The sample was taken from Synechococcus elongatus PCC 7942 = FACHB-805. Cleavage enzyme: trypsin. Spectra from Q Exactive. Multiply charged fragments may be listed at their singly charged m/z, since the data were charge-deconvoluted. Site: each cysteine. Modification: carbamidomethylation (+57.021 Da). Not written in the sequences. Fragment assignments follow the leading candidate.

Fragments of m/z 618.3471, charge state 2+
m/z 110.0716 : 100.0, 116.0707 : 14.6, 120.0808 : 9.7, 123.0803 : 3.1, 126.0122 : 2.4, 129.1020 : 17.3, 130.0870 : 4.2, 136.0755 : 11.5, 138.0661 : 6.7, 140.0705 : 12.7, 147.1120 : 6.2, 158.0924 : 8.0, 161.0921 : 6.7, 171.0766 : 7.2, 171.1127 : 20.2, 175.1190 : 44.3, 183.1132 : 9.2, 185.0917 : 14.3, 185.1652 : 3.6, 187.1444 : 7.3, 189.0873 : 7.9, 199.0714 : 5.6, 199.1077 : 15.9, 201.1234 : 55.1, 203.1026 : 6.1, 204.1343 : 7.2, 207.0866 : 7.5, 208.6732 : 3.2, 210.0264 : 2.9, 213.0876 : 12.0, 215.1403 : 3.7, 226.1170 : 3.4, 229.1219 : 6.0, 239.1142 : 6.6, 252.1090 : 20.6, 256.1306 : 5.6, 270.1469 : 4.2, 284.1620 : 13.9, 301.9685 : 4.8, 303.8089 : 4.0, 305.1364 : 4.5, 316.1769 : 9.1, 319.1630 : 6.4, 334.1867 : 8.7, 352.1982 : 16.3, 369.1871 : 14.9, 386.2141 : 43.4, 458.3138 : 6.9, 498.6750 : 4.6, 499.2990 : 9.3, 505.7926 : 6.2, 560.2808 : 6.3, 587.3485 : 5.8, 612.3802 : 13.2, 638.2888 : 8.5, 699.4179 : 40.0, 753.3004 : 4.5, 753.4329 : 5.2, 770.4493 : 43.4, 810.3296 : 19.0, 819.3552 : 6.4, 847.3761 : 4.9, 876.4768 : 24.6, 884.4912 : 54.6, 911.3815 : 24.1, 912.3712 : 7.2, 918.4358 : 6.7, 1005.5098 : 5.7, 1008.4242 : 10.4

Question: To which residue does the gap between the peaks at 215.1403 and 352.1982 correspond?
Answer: gap=137.0579; residue=histidine (H); residue mass=137.0589

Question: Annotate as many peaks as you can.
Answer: 175.12 [y1+ +R]; 386.21 [y3+ +PN]; 499.30 [y4+ +I]; 612.38 [y5+ +L]; 699.42 [y6+ +S]; 770.45 [y7+ +A]; 884.49 [y8+ +N]; 215.14 [b2+ +LT]; 352.20 [b3+ +H]; 158.09 [y1-NH3+]; 369.19 [y3-NH3+]; 753.43 [y7-NH3+]; 334.19 [b3-H2O+]; 187.14 [a2+]; 183.11 [internal SL-H2O]; 201.12 [internal SL]; 239.11 [internal TH]; 252.11 [internal HN]; 110.07 [immonium H]

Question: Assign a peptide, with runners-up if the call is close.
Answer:
* LTHNASLIPNR (99%)

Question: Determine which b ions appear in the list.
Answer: b2 and b3.

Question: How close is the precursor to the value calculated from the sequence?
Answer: Taking 618.3464 as the calculated m/z, the error equals +1.2 ppm.

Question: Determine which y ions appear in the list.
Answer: y1, y3, y4, y5, y6, y7 and y8.